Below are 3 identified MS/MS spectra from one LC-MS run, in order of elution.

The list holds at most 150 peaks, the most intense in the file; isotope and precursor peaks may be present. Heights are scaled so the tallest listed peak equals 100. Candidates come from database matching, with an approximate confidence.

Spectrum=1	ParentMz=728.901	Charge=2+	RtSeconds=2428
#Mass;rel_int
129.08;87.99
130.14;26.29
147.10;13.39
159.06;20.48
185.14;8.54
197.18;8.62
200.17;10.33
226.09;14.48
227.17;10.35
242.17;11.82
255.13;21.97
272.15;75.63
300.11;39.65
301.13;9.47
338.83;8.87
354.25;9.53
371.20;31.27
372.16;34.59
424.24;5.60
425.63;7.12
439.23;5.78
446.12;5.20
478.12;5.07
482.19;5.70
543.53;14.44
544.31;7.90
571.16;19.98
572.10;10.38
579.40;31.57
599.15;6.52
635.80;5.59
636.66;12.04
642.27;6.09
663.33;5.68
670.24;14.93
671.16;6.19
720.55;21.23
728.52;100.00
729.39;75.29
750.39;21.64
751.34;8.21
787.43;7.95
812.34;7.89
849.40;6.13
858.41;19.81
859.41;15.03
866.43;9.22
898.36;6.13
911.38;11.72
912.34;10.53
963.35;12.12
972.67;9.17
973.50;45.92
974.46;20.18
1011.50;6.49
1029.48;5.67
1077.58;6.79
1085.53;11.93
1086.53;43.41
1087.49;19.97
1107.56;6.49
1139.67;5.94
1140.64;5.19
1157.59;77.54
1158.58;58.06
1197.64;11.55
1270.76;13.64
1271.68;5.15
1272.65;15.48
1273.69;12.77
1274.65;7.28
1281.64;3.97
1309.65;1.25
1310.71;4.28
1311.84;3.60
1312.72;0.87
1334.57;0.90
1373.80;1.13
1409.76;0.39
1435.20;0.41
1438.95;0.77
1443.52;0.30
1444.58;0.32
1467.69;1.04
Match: WLAIDANARGEIK
Assignment confidence: 0.99
Alternative assignments: -
Modifications: none; Chemical formula: C65H105N19O19
Marked peaks:
147.10,y1
446.12,y4
787.43,y7
858.41,y8
973.50,y9
1086.53,y10
1157.59,y11
579.40,y11²⁺
1270.76,y12
635.80,y12²⁺
300.11,b2
371.20,b3
670.24,b6
1011.50,b9
1197.64,b11
1310.71,b12
129.08,y1-H2O
242.17,y2-H2O
372.16,y3-NH3
478.12,y9-H2O²⁺
1139.67,y11-H2O
272.15,a2
642.27,a6
671.16,b6 iso1
974.46,y9 iso1
1087.49,y10 iso1
1158.58,y11 iso1
1271.68,y12 iso1
1311.84,b12 iso1

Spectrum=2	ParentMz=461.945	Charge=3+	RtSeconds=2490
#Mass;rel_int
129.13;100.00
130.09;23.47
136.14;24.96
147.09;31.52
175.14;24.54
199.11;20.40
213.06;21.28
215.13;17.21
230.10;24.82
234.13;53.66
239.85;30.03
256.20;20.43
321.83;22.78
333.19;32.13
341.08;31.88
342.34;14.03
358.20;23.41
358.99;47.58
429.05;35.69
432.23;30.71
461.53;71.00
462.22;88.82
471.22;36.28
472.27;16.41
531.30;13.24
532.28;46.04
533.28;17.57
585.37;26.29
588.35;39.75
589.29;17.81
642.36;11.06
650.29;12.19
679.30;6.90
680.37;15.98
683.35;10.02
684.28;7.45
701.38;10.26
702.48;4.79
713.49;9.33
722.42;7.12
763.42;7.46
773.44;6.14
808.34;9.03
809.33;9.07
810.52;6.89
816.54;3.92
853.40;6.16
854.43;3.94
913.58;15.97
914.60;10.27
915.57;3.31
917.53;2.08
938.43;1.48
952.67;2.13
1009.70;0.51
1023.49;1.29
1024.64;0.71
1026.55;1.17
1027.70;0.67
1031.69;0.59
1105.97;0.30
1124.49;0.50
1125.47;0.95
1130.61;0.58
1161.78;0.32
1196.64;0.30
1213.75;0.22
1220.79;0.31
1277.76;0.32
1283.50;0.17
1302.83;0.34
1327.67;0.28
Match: TQKIPDLGVVVSK
Assignment confidence: 0.99
Alternative assignments: -
Modifications: none; Chemical formula: C62H110N16O19; Protein match: protein PRRC2C isoform X1 (prrc2c.L, A0A8J0UXG1); Protein's organism: Xenopus laevis
Marked peaks:
147.09,y1
234.13,y2
333.19,y3
432.23,y4
531.30,y5
588.35,y6
701.38,y7
816.54,y8
913.58,y9
642.36,y12²⁺
230.10,b2
358.20,b3
471.22,b4
683.35,b6
853.40,b8
952.67,b9
129.13,y1-H2O
213.06,b2-NH3
342.34,b6²⁺ or y7-H2O²⁺
589.29,y6 iso1
702.48,y7 iso1
854.43,b8 iso1
914.60,y9 iso1

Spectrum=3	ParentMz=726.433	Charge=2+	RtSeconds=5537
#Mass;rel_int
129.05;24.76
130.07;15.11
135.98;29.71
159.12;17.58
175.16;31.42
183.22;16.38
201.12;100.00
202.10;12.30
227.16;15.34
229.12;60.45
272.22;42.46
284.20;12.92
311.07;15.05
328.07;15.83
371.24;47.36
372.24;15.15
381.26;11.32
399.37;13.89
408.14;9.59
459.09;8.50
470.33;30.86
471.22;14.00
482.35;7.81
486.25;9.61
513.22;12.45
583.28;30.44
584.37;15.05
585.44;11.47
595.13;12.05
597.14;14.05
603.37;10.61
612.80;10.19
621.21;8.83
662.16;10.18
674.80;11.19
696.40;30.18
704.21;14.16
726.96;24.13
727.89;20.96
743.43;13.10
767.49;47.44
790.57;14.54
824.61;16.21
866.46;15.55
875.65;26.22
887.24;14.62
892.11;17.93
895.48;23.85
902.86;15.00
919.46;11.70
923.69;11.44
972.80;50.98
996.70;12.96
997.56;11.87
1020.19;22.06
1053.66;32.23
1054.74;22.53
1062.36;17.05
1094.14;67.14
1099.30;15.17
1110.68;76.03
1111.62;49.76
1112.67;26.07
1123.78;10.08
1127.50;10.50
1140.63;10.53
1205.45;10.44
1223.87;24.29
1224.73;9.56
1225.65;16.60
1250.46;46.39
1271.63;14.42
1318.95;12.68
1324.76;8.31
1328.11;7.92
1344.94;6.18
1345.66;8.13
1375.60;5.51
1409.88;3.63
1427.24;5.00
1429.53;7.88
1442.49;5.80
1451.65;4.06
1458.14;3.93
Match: DILGGTQALLVVPR
Assignment confidence: 0.99
Alternative assignments: -
Modifications: none; Chemical formula: C65H114N18O19; Protein match: Nucleoporin NUP188 (nup188.S, A0A1L8F1N1); Protein's organism: Xenopus laevis
Marked peaks:
175.16,y1
272.22,y2
371.24,y3
470.33,y4
583.28,y5
696.40,y6
767.49,y7
895.48,y8
996.70,y9
1053.66,y10
1110.68,y11
1223.87,y12
229.12,b2
399.37,b4
381.26,b4-H2O
201.12,a2
372.24,y3 iso1
584.37,y5 iso1
1054.74,y10 iso1
1111.62,y11 iso1
1224.73,y12 iso1

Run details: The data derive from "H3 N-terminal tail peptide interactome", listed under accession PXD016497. In terms of species, the sample is from Xenopus laevis. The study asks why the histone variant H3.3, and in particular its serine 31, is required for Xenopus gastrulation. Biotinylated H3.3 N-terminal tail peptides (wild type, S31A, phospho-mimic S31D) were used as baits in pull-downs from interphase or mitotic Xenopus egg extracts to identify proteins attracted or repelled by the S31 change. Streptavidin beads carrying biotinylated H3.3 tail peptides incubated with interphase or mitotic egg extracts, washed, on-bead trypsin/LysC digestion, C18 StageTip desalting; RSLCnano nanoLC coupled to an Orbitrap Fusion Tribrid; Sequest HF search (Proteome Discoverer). Conditions of this sample: material: egg extract; extract: biotinylated H3.3 N-terminal tail peptide pull-down, streptavidin beads. The enzyme used for digestion was trypsin. The method of fragmentation was HCD. Fragment tolerance: 0.5 m/z.